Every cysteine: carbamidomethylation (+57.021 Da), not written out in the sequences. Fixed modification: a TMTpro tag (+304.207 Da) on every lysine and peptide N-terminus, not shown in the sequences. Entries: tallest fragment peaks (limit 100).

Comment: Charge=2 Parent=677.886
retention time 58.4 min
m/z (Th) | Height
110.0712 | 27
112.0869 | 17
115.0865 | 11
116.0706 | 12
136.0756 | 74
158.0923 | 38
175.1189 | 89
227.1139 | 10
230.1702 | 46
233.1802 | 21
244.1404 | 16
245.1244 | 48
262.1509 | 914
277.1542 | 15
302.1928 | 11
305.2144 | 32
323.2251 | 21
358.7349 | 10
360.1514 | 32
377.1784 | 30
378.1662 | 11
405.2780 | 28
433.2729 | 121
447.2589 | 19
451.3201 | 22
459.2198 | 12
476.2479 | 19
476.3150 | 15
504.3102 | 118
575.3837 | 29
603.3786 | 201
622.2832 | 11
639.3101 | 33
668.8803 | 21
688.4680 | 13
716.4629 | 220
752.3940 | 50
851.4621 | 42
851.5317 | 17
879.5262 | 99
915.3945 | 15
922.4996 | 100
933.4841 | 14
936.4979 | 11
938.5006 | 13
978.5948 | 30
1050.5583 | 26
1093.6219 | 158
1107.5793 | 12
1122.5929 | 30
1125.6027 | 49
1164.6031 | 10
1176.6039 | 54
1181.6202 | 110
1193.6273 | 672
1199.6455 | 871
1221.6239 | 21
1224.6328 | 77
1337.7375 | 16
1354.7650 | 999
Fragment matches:
175.1189: y1 +R
262.1509: y2 +S
377.1784: y3 +D
476.2479: y4 +V
639.3101: y5 +Y
752.3940: y6 +L
851.4621: y7 +V
922.4996: y8 +A
433.2729: b1 +Q
504.3102: b2 +A
603.3786: b3 +V
716.4629: b4 +L
879.5262: b5 +Y
978.5948: b6 +V
1093.6219: b7 +D
158.0923: y1-NH3
244.1404: y2-H2O
245.1244: y2-NH3
360.1514: y3-NH3
459.2198: y4-NH3
622.2832: y5-NH3
405.2780: a1
476.3150: a2
575.3837: a3
688.4680: a4
851.5317: a5
668.8803: parent-H2O²⁺
1354.7650: parent
277.1542: int LY
378.1662: int YVD
447.2589: int AVLY
112.0869: imm. R-NH3
136.0756: imm. Y
305.2144: tag ion
Sequence: QAVLYVDSR
Estimated confidence: 0.99
Could also be: none close
Modifications: only the fixed ones
Elemental formula: C54[13C]7H100N14[15N]2O18
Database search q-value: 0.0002
Taxon: Rattus norvegicus

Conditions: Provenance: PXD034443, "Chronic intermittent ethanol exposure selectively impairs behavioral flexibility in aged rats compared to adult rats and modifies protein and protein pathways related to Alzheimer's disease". In terms of species, the sample is from Rattus norvegicus. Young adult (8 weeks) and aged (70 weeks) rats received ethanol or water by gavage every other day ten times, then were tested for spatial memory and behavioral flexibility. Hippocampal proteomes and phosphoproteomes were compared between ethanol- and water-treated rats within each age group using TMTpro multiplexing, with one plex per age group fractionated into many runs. Recorded for this sample: material: hippocampus; time: young adult (8 weeks old at start); tmt mix: ethanol gavage and water gavage rats; fraction: 1. Protease for the digest: trypsin. Instrument | Q Exactive HF.